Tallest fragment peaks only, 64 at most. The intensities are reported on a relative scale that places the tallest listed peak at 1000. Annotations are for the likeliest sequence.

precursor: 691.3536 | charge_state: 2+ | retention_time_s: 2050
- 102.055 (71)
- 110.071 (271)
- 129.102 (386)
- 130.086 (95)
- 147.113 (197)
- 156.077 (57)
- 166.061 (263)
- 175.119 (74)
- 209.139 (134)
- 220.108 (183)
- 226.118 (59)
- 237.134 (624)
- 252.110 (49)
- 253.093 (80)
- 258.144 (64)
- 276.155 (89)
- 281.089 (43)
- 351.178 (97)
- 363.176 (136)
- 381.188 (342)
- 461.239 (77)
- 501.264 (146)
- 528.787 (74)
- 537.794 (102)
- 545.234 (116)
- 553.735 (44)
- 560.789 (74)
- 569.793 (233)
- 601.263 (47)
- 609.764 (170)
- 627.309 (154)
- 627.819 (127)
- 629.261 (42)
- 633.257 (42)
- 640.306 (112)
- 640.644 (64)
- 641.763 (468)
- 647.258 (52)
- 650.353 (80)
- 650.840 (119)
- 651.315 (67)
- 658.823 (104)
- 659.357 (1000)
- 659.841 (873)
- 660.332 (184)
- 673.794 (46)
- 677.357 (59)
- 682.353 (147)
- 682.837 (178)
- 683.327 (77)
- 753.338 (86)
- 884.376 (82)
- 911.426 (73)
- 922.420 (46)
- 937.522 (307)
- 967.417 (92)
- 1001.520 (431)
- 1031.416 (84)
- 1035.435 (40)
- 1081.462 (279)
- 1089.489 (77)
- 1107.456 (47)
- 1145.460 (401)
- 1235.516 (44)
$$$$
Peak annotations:
imm. H 110.071
y1 175.119
b2-H2O 226.118
b3-H2O 363.176
b3 381.188
y9²⁺ 501.264
y10-CH4SO²⁺ 537.794
y10²⁺ 569.793
y11²⁺ 627.309
parent-CH4SO²⁺ 659.357
parent-H2O²⁺ 682.353
parent-NH3²⁺ 682.837
y9-CH4SO 937.522
y9 1001.520
Proposed sequence: KDHPQVM[Oxidation]NAAVR
Match confidence: good
Modifications: oxidation on M7; Calculated monoisotopic mass: 1380.6932 Da; Mass error: -0.4 ppm; Explained intensity: 34%; Backbone bonds with an ion: 4 of 11; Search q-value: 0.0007
Likely interfering peptide: VHNMM[Oxidation]YENAEK (2+, m/z 691.29): y1 147.113, b2 237.134, y2 276.155, b3 351.178, y6 753.338, y8 1031.416, y9 1145.460

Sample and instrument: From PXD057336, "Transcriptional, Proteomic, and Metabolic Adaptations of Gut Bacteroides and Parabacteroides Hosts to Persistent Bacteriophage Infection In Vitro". The protease used was trypsin. How were the spectra acquired? On Orbitrap Exploris 480, using HCD.